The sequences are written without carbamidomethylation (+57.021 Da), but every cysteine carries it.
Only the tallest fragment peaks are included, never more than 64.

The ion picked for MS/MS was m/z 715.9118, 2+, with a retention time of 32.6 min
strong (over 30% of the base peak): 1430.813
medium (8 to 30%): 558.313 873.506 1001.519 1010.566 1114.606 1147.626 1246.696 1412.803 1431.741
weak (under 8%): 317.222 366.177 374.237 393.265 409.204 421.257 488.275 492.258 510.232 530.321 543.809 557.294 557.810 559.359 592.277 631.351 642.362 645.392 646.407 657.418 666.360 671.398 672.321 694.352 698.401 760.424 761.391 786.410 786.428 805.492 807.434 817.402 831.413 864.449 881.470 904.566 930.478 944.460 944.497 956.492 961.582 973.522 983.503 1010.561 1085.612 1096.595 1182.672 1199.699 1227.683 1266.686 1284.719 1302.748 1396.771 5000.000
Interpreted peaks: y3 317.222, b9-H2O++ 492.258, a5 530.321, b10++ 557.810, b5 558.313, b6 671.398, y7 760.424, y8 873.506, a9 973.522, b9-H2O 983.503, b9 1001.519, b10-H2O 1096.595, b10 1114.606, y11-H2O 1199.699, b11 1227.683, b12-H2O 1266.686, b12 1284.719, prec 1430.813
ID: GRSRTISENILGK (near certain)
Calculated monoisotopic mass: 1429.8001 Da
Precursor error: +6.2 ppm
Share of listed intensity explained: 58%
Bond coverage: 6 of 12
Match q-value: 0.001
Precursor neutral mass: 1429.809 Da
Residues whose order the peaks leave open: G1-T5, S7-N9

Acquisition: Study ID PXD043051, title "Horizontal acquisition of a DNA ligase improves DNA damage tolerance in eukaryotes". Sample: Adineta vaga. Peptides were produced with trypsin as the protease. These spectra were measured on timsTOF Pro.